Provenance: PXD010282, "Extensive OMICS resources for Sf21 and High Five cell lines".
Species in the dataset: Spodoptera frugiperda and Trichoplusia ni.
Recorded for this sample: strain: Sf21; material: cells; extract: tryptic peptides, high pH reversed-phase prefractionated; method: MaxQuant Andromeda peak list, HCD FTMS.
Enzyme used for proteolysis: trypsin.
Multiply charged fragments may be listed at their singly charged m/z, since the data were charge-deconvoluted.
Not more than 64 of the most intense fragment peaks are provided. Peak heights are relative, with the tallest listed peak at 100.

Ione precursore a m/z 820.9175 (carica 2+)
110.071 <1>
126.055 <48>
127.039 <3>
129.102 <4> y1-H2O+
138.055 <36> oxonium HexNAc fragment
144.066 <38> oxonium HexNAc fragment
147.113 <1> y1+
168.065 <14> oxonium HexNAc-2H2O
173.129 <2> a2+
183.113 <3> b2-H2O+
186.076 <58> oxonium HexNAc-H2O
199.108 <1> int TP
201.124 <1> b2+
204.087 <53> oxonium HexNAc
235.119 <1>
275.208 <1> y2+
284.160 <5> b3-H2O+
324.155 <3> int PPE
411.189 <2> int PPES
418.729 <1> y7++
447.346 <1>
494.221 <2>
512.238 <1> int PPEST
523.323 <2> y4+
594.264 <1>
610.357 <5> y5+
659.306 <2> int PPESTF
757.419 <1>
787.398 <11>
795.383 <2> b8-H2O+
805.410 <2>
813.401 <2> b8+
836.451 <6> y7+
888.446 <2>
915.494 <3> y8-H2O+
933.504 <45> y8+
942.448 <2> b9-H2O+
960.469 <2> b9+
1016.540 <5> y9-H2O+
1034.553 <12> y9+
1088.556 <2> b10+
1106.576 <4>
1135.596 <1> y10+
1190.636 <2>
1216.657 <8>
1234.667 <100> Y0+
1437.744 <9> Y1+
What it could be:
1) VTTPPESTFKK with O-linked sugar of composition HexNAc2 (+406.159 Da) (unlocalised) (prob. 90%)